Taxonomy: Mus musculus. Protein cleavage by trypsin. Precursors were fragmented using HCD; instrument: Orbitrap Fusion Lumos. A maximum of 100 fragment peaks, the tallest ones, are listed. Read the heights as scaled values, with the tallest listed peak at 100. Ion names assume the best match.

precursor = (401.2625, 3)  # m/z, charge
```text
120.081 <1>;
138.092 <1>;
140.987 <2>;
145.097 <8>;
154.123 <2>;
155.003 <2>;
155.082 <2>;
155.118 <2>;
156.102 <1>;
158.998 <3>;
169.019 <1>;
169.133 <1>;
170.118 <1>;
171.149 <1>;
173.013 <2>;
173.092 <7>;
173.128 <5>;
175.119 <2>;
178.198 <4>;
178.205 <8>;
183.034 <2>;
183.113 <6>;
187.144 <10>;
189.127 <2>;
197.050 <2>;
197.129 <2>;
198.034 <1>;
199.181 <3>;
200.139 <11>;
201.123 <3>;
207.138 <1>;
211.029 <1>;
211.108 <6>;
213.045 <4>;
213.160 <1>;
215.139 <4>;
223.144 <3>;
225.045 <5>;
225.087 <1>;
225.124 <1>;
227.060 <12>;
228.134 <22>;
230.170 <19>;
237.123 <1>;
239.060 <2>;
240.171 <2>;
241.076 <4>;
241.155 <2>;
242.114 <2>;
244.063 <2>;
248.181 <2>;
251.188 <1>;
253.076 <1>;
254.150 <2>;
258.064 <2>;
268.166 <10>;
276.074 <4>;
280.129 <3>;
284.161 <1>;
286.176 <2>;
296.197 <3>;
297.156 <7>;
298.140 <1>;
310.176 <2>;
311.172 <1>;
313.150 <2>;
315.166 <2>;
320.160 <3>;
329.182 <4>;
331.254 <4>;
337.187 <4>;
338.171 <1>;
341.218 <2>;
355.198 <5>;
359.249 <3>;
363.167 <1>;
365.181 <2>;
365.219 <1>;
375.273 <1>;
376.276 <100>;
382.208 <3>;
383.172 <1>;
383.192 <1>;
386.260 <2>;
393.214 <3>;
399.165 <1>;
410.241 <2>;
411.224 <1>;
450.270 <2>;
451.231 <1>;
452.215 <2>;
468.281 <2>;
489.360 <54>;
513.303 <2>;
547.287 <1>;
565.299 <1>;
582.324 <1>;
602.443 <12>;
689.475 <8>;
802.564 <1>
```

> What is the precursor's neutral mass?
The value is 1200.766 Da, the product of (m/z − 1.00728) and 3.

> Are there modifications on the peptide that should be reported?
Yes, record a TMT 6/10/11-plex tag on K9.

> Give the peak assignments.
* 376.276 = y1
* 489.360 = y2
* 602.443 = y3
* 689.475 = y4
* 802.564 = y5
* 173.092 = b2
* 286.176 = b3
* 513.303 = b5
* 359.249 = y1-NH3
* 155.082 = b2-H2O
* 268.166 = b3-H2O
* 382.208 = b4-H2O
* 383.192 = b4-NH3
* 582.324 = b6-H2O
* 145.097 = a2
* 173.128 = internal-LS-CO
* 183.113 = internal-LS-H2O
* 187.144 = internal-TL-CO
* 197.129 = internal-TL-H2O
* 200.139 = internal-LN-CO
* 201.123 = internal-LS
* 215.139 = internal-TL
* 228.134 = internal-LN
* 297.156 = internal-NLS-H2O
* 311.172 = internal-TLN-H2O
* 315.166 = internal-NLS
* 329.182 = internal-TLN
* 341.218 = internal-LNL
* 230.170 = whole tag

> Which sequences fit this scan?
ATLNLSLLK(tmt) (prob. 0.99)

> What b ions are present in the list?
b2, b3 and b5.